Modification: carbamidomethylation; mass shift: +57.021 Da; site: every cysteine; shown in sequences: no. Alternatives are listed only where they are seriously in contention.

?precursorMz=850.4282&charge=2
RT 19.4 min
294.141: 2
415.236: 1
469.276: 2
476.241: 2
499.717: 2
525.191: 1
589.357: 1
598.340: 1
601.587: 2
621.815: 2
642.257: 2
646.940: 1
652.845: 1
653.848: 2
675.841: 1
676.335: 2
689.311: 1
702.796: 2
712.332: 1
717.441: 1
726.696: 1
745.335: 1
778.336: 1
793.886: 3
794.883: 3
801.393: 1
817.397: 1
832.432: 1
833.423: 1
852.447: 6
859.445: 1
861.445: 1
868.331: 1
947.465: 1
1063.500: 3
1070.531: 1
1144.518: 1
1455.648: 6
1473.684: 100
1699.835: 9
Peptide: LLPQWDDDQIESLK
How sure: 0.90
Molecular formula: C76H118N18O26
Mass error: -2.7 ppm
Matched intensity: 61%
Cleavages seen: 5 of 13
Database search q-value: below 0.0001
Taxon: Saccharomyces cerevisiae
Precursor neutral mass: 1698.842 Da
Residues whose order the peaks leave open: P3-D6, D8-Q9, I10-K14
Assigned peaks:
* 1473.684 = y(12)
* 793.886 = y(13)^2
* 589.357 = y(5)
* 947.465 = y(8)
* 832.432 = y(7)

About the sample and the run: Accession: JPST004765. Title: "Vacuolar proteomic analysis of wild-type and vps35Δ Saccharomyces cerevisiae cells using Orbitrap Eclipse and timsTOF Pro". Origin (species): Saccharomyces cerevisiae. Conditions of this sample: strain: BY4741; material: isolated vacuoles; genotype: wild type; time: stationary phase. For digestion, trypsin was used.